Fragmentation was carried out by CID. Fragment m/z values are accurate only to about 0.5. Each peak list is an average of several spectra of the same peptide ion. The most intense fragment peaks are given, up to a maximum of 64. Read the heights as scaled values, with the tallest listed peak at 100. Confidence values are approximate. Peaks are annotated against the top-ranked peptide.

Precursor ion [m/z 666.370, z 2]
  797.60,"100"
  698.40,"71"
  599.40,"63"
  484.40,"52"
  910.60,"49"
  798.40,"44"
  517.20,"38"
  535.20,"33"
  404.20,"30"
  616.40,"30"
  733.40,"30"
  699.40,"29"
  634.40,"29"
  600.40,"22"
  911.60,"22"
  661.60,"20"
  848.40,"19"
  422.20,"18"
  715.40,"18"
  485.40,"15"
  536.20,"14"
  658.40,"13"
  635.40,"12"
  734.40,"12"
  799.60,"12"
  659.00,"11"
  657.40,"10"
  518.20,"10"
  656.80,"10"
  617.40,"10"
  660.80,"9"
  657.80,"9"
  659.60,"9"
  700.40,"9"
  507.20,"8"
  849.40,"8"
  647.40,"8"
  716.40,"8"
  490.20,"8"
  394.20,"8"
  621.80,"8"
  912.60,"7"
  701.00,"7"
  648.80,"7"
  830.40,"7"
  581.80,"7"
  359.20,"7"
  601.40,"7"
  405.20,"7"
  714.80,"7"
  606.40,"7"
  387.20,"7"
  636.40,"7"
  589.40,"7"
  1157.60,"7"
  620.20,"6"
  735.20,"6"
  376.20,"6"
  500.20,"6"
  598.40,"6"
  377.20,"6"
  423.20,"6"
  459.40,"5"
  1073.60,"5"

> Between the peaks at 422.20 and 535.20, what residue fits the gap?
The gap equals 113.00 and corresponds to leucine or isoleucine (L/I), which has a residue mass of 113.08.

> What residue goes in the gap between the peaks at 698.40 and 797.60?
Difference 99.20, in line with valine (V) (residue mass 99.07).

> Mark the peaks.
- 387.20: y3
- 484.40: y4
- 599.40: y5
- 698.40: y6
- 797.60: y7
- 910.60: y8
- 1073.60: y9
- 422.20: b5
- 535.20: b6
- 634.40: b7
- 733.40: b8
- 848.40: b9
- 1157.60: b12
- 404.20: b5-H2O
- 517.20: b6-H2O
- 616.40: b7-H2O
- 715.40: b8-H2O
- 830.40: b9-H2O
- 394.20: a5
- 606.40: a7
- 657.40: p-H2O²⁺
- 423.20: b5 iso1
- 485.40: y4 iso1
- 518.20: b6-H2O iso1
- 536.20: b6 iso1
- 600.40: y5 iso1
- 617.40: b7-H2O iso1
- 635.40: b7 iso1
- 699.40: y6 iso1
- 734.40: b8 iso1
- 798.40: y7 iso1
- 849.40: b9 iso1
- 911.60: y8 iso1

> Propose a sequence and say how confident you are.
{"SGGGYIVVDPVLR": 0.99}

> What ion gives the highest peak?
The peak at m/z 797.60 is assigned to y7, which represents the last 7 residues (VVDPVLR), charge 1+.

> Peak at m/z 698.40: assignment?
Identity of m/z 698.40: y6 - the last 6 residues (VDPVLR), charge 1+.

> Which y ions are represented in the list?
y3, y4, y5, y6, y7, y8 and y9.